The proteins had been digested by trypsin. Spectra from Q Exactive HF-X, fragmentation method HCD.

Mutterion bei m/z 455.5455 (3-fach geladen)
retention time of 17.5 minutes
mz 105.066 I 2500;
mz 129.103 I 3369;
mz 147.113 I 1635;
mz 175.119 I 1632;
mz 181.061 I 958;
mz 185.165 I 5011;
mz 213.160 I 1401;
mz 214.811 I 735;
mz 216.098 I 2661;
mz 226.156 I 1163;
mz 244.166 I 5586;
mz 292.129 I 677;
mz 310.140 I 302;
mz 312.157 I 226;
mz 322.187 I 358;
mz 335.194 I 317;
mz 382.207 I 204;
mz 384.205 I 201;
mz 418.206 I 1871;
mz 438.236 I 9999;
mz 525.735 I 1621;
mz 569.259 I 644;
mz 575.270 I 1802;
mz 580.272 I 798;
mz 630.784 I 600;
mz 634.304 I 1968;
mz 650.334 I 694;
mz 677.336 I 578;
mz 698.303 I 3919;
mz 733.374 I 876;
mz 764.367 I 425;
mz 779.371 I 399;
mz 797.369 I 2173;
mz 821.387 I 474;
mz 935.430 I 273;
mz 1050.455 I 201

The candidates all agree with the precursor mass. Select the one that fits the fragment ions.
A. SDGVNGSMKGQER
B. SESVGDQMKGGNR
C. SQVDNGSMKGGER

Answer: C

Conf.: 99%
Peaks accounted for: b2 at 216.098 | y4 at 418.206 | y11^2+ at 575.270 | y1 at 175.119 | y10^2+ at 525.735 | y12-NH3^2+ at 630.784 | y6 at 677.336 | y8 at 821.387 | y7 at 764.367 | y9 at 935.430 | y10 at 1050.455